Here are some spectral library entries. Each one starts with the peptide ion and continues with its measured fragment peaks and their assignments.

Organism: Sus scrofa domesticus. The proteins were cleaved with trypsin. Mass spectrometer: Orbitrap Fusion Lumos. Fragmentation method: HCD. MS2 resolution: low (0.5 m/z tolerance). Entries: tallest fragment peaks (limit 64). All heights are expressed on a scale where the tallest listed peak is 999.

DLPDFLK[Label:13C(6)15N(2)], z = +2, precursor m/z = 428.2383
115.01[20],
120.12[24] [imm. F],
128.94[30],
130.16[25],
137.13[42] [y1-H2O],
141.13[44],
142.08[22],
143.07[29],
145.03[23],
147.20[25],
155.08[51] [y1],
156.24[24],
167.04[21],
180.83[27],
183.11[35],
184.13[47],
187.16[42],
197.10[30],
201.12[999] [a2],
202.15[95],
207.99[43],
210.14[43],
213.08[89],
215.01[31],
217.17[21],
224.88[21],
229.13[78] [b2],
229.93[46],
237.02[22],
242.03[21],
258.03[24],
263.08[39],
268.11[32] [y2],
273.11[22],
290.20[24],
294.02[26],
300.57[20],
314.39[180] [y5^2+],
330.43[21],
332.06[28],
332.84[41],
341.05[46],
347.15[20],
350.07[37],
351.02[102],
358.62[30],
360.04[168],
361.11[73],
368.88[81],
370.38[27],
376.20[22],
410.17[62],
411.31[26],
415.24[94] [y3],
416.28[20] [y3 13C],
419.63[24],
445.28[82],
463.99[25],
473.15[90],
474.09[62],
530.29[73] [y4],
627.31[511] [y5],
628.27[255] [y5 13C],
629.17[39]
Certainty: 0.99